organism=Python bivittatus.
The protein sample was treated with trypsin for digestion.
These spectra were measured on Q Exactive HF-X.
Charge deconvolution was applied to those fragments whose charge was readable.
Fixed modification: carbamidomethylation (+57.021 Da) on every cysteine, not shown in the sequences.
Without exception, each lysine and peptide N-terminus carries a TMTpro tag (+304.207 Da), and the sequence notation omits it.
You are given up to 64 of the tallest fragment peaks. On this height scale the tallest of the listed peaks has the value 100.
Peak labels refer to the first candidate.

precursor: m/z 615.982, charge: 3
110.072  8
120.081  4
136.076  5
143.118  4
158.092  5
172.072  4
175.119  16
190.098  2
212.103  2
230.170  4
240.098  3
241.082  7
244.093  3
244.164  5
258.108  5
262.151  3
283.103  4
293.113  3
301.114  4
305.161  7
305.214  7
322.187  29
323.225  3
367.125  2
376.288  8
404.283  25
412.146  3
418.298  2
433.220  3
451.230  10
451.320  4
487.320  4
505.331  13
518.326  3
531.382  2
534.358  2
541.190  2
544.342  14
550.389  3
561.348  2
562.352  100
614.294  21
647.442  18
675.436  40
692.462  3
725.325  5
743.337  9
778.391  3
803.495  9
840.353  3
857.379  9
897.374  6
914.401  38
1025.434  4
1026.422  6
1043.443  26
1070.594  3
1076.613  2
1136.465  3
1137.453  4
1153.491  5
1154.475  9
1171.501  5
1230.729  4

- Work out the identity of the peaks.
  175.119  y1 +R
322.187  y2 +F
451.230  y3 +E
614.294  y4 +Y
743.337  y5 +E
857.379  y6 +N
914.401  y7 +G
1043.443  y8 +E
1171.501  y9 +Q
404.283  b1 +V
505.331  b2 +T
562.352  b3 +G
675.436  b4 +L
803.495  b5 +Q
158.092  y1-NH3
305.161  y2-NH3
433.220  y3-H2O
725.325  y5-H2O
840.353  y6-NH3
897.374  y7-NH3
1025.434  y8-H2O
1026.422  y8-NH3
1153.491  y9-H2O
1154.475  y9-NH3
487.320  b2-H2O
544.342  b3-H2O
376.288  a1
534.358  a3
647.442  a4
172.072  GN internal
240.098  QE-H2O internal
244.093  NE internal
258.108  QE internal
283.103  EGN-H2O internal
293.113  EY internal
301.114  EGN internal
120.081  Imm-F
136.076  Imm-Y
305.214  intact tag

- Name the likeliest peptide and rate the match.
  #1 VTGLQEGNEYEFR [very strong, 99%]

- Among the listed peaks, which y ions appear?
  y1, y2, y3, y4, y5, y6, y7, y8 and y9.